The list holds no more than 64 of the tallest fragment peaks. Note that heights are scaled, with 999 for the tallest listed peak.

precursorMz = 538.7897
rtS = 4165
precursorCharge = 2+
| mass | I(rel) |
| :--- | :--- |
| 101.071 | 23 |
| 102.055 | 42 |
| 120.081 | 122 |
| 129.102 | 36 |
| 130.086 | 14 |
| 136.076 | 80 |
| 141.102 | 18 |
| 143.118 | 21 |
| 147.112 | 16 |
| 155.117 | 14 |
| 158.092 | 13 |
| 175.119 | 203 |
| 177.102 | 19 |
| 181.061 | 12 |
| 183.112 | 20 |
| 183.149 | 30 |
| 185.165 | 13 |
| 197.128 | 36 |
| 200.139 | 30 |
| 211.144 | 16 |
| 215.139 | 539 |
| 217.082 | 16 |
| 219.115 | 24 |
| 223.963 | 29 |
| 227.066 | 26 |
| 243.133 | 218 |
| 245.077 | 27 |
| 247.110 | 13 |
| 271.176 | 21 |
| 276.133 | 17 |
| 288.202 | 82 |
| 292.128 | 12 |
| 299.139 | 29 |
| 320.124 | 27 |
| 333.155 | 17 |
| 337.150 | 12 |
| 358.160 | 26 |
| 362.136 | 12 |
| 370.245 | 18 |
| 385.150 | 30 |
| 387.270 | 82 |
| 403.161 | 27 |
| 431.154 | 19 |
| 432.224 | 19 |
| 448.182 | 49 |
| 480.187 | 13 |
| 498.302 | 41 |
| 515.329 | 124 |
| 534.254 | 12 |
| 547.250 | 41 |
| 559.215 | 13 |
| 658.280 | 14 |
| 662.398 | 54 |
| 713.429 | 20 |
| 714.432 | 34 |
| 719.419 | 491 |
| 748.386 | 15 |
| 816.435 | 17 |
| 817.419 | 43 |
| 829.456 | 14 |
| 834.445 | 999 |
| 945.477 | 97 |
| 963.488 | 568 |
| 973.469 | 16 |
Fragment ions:
y1 175.119
y2 288.202
y3 387.270
y4 515.329
y5 662.398
y6 719.419
y7 834.445
y8 963.488
b2 243.133
b3 358.160
y1-NH3 158.092
y2-NH3 271.176
y3-NH3 370.245
y4-NH3 498.302
y7-H2O 816.435
y7-NH3 817.419
y8-H2O 945.477
a2 215.139
internal ED-CO 217.082
internal ED-H2O 227.066
internal ED 245.077
internal FQ 276.133
internal DGF 320.124
internal GFQ 333.155
internal GFQV 432.224
internal DGFQ 448.182
Q immonium 101.071
E immonium 102.055
F immonium 120.081
Shortlist:
  IEDGFQVIR: 99%
Modifications: none
Molecular formula: C48H77N13O15
Mass error: -1.3 ppm
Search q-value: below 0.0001
Precursor neutral mass: 1075.565 Da

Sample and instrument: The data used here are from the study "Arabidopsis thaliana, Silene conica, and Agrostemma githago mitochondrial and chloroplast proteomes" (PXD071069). Digestion protease: trypsin. Instrument and fragmentation method: Q Exactive HF, HCD.